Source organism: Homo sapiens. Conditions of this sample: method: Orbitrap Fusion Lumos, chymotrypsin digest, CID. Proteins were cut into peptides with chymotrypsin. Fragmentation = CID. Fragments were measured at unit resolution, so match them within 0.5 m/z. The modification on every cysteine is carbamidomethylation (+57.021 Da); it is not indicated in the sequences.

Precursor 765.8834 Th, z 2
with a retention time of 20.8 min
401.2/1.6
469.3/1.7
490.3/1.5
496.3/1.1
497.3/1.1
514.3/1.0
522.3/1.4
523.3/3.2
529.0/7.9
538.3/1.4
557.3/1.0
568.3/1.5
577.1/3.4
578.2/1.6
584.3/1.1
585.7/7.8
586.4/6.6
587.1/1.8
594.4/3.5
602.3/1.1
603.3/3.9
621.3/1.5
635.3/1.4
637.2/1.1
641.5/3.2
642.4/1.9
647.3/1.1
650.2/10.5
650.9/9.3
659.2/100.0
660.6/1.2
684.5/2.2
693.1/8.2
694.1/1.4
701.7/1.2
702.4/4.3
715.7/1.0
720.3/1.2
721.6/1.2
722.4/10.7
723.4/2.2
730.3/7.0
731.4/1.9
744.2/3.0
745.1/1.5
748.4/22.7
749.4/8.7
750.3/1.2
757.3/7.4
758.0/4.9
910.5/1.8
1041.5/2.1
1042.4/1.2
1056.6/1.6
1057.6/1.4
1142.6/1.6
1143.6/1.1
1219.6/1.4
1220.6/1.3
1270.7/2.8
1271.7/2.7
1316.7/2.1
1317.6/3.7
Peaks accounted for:
y11	1316.7
y11++	659.2
b9	1041.5
b11	1270.7
b12++	693.1
y5-H2O	603.3
y11-H2O++ or y11-NH3++	650.2
b9 isotope	1042.4
b11 isotope	1271.7
Interpretation: TLPPSREEMTKNQ (confidence 0.99)
Chemical formula: C63H107N19O23S | Calculated mass: 1529.7508 Da | Precursor error: +1.0 ppm | Share of listed intensity explained: 44% | Precursor neutral mass: 1529.752 Da